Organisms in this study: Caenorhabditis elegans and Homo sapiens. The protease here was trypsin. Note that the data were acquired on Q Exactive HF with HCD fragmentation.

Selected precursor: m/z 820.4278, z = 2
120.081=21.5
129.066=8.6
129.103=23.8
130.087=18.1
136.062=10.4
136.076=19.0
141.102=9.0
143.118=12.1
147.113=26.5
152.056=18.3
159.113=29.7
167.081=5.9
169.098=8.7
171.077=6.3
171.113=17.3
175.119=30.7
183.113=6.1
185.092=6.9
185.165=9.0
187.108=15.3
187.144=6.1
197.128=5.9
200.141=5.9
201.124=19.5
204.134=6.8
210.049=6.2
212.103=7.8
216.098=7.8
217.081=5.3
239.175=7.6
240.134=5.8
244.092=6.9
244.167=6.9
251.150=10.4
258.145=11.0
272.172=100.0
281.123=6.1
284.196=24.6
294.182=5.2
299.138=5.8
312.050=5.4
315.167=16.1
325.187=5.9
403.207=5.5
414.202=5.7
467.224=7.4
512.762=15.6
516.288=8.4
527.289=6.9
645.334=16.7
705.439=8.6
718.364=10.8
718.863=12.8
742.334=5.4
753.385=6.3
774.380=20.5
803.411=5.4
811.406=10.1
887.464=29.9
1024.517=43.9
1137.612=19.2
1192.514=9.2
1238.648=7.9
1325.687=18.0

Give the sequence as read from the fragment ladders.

The precursor ion at m/z 820.4278 carries charge 2+, so its neutral mass is 1638.841 Da.

In the y series, reading runs from the C-terminus and begins at water plus a proton (19.018):
y1 175.119: +156.101 = R
y3 403.207: +228.088 = perhaps M + P, or N + N (order unknown)
y4 516.288: +113.081 = L/I
y5 645.334: +129.046 = E
y6 774.380: +129.046 = E
y7 887.464: +113.084 = L/I
y8 1024.517: +137.053 = H
y9 1137.612: +113.095 = L/I
y10 1238.648: +101.036 = T
y11 1325.687: +87.039 = S
End of the y ladder to MH+: 314.16 = perhaps K + W (order unknown)

For the b series, read from the N-terminus and start from a proton (1.007):
b2 187.108: +186.101 = perhaps S + V (order unknown)
b3 315.167: +128.059 = Q
b 753.385: +438.218 = a gap, not read here

Together the steps give (186.101 Da)QSTLHLEEL(228.088 Da)R, with each open stretch written as its mass. Any L could be I.

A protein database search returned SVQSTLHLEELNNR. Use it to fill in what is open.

186.101: SV, 186.100 by calculation
228.088: NN, 228.086 by calculation
Its calculated mass is 1638.833 Da, and the precursor gives 1638.841.

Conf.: almost certain, 99%
Peak identities:
m/z 175.12: y1+
m/z 403.21: y3+
m/z 516.29: y4+
m/z 645.33: y5+
m/z 774.38: y6+
m/z 887.46: y7+
m/z 1024.52: y8+
m/z 512.76: y8++
m/z 1137.61: y9+
m/z 1238.65: y10+
m/z 1325.69: y11+
m/z 187.11: b2+
m/z 315.17: b3+
m/z 753.39: b7+
m/z 718.36: y12-H2O++
m/z 718.86: y12-NH3++
m/z 169.10: b2-H2O+
m/z 159.11: a2+
m/z 811.41: precursor-H2O++